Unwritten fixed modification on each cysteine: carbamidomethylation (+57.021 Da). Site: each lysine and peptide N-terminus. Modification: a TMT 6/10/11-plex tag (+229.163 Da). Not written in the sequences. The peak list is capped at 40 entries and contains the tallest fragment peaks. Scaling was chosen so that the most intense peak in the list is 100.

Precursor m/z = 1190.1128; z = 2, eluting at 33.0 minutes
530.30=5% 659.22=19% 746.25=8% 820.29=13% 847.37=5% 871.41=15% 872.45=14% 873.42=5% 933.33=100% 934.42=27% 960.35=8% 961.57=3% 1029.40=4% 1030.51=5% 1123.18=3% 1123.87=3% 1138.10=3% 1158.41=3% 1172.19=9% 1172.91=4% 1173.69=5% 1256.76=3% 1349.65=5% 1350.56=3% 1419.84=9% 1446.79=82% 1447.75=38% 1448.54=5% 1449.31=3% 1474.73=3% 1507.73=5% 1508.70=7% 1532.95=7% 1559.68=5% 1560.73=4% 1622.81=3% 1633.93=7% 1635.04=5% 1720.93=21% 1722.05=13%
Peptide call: ATSTTELPPEYLTSPLSQQS (90%)
Formula: C101[13C]4H168N23[15N]O38 | Calculated monoisotopic mass: 2378.2056 Da | Explained intensity: 79% | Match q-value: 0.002 | Protein's organism: Homo sapiens | Measured neutral mass: 2378.211 Da | Cleavage: one end was not made by the enzyme | Residues the ladder does not order: A1-E6, P9-E10, P15-S20
Fragment matches: 659.22 (y6), 746.25 (y7), 847.37 (y8), 960.35 (y9), 1349.65 (y12), 1446.79 (y13), 1559.68 (y14), 820.29 (b6), 933.33 (b7), 1030.51 (b8), 1256.76 (b10), 1419.84 (b11), 1532.95 (b12), 1633.93 (b13), 1720.93 (b14), 934.42 (b7 M+1), 1350.56 (y12 M+1), 1447.75 (y13 M+1), 1560.73 (y14 M+1), 1635.04 (b13 M+1), 1722.05 (b14 M+1)

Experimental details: The sample is from Homo sapiens. Sample conditions: material: cells (streptavidin-enriched proximity-labeled proteins); genotype: doxycycline-inducible AT1R-APEX overexpression; extract: biotin-streptavidin enrichment; method: TMT multiplexed labeling, Orbitrap. Protease: trypsin. For these spectra the fragmentation method was CID. Low-resolution MS/MS; allow 0.5 m/z on fragment masses.